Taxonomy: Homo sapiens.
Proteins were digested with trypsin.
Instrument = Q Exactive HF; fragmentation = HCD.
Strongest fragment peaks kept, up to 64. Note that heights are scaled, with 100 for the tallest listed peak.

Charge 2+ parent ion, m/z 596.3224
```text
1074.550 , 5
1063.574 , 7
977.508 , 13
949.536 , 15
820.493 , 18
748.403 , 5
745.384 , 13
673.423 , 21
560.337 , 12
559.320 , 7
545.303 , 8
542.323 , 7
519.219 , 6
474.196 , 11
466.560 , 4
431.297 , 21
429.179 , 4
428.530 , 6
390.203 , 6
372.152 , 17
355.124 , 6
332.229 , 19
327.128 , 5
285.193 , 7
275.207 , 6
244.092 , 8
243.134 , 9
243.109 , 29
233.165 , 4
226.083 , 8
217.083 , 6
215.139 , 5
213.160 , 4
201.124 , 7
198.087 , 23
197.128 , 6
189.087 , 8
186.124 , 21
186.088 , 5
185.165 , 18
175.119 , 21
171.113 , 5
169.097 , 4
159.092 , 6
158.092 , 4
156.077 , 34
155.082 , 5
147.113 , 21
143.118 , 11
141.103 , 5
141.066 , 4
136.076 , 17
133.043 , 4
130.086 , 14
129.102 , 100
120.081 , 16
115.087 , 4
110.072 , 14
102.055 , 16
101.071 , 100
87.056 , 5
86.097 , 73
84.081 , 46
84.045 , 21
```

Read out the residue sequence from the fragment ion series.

Given a precursor m/z of 596.3224 and a charge of 2+, the neutral mass equals 1190.630 Da.

y ladder (C-terminus first), start = water + proton (19.018):
y1 147.113: +128.095 = K
y2 275.207: +128.094 = K
y3 332.229: +57.022 = G
y4 431.297: +99.068 = V
y5 560.337: +129.040 = E
y6 673.423: +113.086 = L/I
y7 820.493: +147.070 = F
y8 949.536: +129.043 = E
y9 1063.574: +114.038 = N
The gap from the last y ion to the whole peptide (MH+) is 128.06, which corresponds to A with the terminal +57.02

b series from the N-terminal end, starting value H+ (1.007):
b2 243.109: +242.102 = a gap, perhaps N + Q
b3 372.152: +129.043 = E
b4 519.219: +147.067 = F

For the matched peptide, [Carbamidomethyl]-ANEFLEVGKK, the calculated mass is 1190.630 Da. The mass differences alone cannot distinguish L from I.

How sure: 85%
Labelled peaks: 129.102 [y1-H2O], 101.071 [a1], 86.097 [immonium L/I], 84.081 [immonium K-NH3], 243.109 [b2], 84.045 [immonium E-H2O], 431.297 [y4], 186.124 [int GK], 147.113 [y1], 673.423 [y6], 332.229 [y3], 820.493 [y7], 372.152 [b3], 102.055 [immonium E], 120.081 [immonium F], 949.536 [y8], 130.086 [y1-NH3], 560.337 [y5], 243.134 [int LE], 226.083 [b2-NH3], 244.092 [int NE], 1063.574 [y9], 285.193 [int VGK], 390.203 [int EFL], 355.124 [b3-NH3], 275.207 [y2], 519.219 [b4], 215.139 [int LE-CO], 87.056 [immonium N]